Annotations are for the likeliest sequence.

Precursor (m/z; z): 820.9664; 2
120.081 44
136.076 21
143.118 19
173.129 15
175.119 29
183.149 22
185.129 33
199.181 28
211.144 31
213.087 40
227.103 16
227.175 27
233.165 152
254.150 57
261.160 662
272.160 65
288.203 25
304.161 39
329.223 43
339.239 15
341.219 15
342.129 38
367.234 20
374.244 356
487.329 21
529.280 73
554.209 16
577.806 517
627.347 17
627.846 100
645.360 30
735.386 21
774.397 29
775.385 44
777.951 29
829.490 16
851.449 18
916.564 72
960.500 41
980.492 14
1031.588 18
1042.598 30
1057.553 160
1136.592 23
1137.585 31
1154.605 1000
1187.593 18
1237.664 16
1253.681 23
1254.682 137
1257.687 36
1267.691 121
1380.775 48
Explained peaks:
m/z 1154.61: y10
m/z 261.16: b2
m/z 577.81: y10++
m/z 374.24: b3
m/z 1057.55: y9
m/z 233.17: a2
m/z 1267.69: y11
m/z 529.28: y9++
m/z 1380.78: y12
m/z 120.08: F immonium
m/z 960.50: y8
m/z 304.16: y2
m/z 1137.59: y10-NH3
m/z 211.14: internal-LP
m/z 645.36: y5
m/z 175.12: y1
m/z 774.40: y6
m/z 199.18: internal-IL-CO
m/z 227.18: internal-IL
m/z 1136.59: y10-H2O
m/z 183.15: internal-LP-CO
m/z 487.33: b4
m/z 627.35: y5-H2O
Proposed peptides: {"IFILPPSVEVLEER": "firm"}
PTMs: none
Elemental formula: C77H125N17O22
Calculated mass: 1639.9185 Da
Share of listed intensity explained: 77%
Cleavages seen: 9 of 13
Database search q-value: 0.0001
Source protein: Guanylate kinase (gmk, P72648)
Location: 125-138
Stretches of unproven order: I1-F2, S7-V8, V10-E12

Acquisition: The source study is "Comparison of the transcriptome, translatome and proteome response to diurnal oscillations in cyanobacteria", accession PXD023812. Organism of origin: Synechocystis sp. PCC 6803 substr. GT-I. The sample: strain: PCC 6803 substrain GT-I; material: cells; medium: BG-11; setting: turbidostat photobioreactor, artificial day-night light regime, 7% CO2. Cleavage enzyme: trypsin. MS instrument: Q Exactive HF | fragmentation: HCD.